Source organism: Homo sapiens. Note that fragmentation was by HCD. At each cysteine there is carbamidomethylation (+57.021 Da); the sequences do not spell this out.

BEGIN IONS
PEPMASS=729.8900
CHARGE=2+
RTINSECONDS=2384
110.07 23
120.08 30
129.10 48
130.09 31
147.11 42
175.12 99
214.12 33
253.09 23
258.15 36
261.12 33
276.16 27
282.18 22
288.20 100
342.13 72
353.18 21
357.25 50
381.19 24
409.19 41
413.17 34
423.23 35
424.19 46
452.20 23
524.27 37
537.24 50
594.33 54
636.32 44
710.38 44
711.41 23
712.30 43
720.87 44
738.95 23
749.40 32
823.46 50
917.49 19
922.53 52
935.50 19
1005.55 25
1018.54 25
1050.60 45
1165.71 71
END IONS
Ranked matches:
1) GVDHQVISVTFEK - high
Elemental formula: C65H103N17O21
Mass error: +9.6 ppm
Matched intensity: 55%
Cleavages seen: 9 of 12
Protein match: Spliceosome associated factor 3, U4/U6 recycling protein (SART3, Q15020)
Residues: 393-405
Taxon: Homo sapiens
Precursor neutral mass: 1457.765 Da
Residues the ladder does not order: G1-D3, S8-V9
Ion assignments:
ion	m/z
y10^2+	594.33
y8	922.53
y7	823.46
b5	537.24
a2	129.10
y9	1050.60
y6	710.38
precursor-H2O^2+	720.87
b6	636.32
y1	147.11
b4	409.19
y4	524.27
y2-H2O	258.15
y3	423.23
b7	749.40
y1-NH3	130.09
imm F	120.08
y2	276.16
b10-H2O	1018.54
a4	381.19
int. DH	253.09
imm H	110.07
b9-H2O	917.49
b9	935.50